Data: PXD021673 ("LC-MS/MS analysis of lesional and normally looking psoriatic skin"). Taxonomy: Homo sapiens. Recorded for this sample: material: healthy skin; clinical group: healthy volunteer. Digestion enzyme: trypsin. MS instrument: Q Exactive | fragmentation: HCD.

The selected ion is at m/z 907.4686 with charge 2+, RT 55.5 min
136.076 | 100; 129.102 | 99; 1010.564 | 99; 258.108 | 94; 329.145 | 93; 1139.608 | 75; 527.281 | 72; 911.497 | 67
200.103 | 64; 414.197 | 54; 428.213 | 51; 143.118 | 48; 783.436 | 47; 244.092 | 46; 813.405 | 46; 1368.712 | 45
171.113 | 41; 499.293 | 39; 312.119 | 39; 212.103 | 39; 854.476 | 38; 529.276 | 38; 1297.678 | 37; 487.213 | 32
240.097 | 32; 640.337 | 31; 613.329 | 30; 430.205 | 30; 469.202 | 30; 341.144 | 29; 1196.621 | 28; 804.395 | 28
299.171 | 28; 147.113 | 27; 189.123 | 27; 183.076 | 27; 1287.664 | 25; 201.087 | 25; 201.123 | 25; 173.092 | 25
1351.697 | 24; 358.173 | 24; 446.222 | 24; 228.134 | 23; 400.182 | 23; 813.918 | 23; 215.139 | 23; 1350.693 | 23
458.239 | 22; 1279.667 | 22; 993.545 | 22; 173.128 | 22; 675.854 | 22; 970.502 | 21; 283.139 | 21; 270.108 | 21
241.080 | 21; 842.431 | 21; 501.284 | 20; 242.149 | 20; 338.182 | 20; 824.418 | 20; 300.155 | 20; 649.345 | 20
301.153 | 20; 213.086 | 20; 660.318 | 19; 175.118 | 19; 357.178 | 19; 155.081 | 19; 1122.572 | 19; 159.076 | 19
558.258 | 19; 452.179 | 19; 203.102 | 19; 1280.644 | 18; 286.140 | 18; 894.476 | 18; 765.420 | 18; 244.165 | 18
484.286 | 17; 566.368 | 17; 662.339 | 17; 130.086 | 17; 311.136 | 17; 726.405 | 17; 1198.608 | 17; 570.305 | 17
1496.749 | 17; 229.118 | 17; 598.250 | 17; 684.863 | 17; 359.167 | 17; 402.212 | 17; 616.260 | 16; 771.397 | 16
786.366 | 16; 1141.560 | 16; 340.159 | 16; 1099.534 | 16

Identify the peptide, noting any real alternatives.
GLQDLKQQVEGTAQEAV
Reliability: 0.99

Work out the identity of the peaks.
y2 (189.123), y4 (446.222), y12 (1287.664), b2 (171.113), b3 (299.171), b4 (414.197), b5 (527.281), b7 (783.436), b8 (911.497), b9 (1010.564), b10 (1139.608), b10 2+ (570.305), b11 (1196.621), b12 (1297.678), b12 2+ (649.345), b13 (1368.712), b13 2+ (684.863), b14 (1496.749), b15 2+ (813.405), y3-H2O (300.155), y4-H2O (428.213), y8-H2O (786.366), y11-H2O (1141.560), y15-NH3 2+ (813.918), b7-H2O (765.420), b8-NH3 (894.476), b9-NH3 (993.545), b10-NH3 (1122.572), b12-H2O (1279.667), b12-NH3 (1280.644), b12-H2O 2+ (640.337), b13-H2O (1350.693), b13-NH3 (1351.697), b13-H2O 2+ (675.854), b15-H2O 2+ (804.395), a2 (143.118), TA-H2O internal (155.081), GT internal (159.076), TA internal (173.092), EA-H2O internal (183.076), AQ internal (200.103), EA internal (201.087), DL-CO internal (201.123), QV internal (228.134), DL internal (229.118), QE-H2O internal (240.097), LQ internal (242.149), QD internal (244.092), QE internal (258.108), TAQ-H2O internal (283.139), VEG internal (286.140), TAQ internal (301.153), AQE-H2O internal (311.136), AQE internal (329.145), LQD internal (357.178), GTAQ internal (358.173), AQEA internal (400.182), KQQV internal (484.286)

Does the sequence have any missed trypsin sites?
1 in total, after K6.

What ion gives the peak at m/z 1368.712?
Identity of m/z 1368.712: b13 - the first 13 residues (GLQDLKQQVEGTA), charge 1+.

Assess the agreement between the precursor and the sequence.
The expected m/z is 907.4682, making the error +0.5 ppm.

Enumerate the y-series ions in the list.
y2, y4 and y12.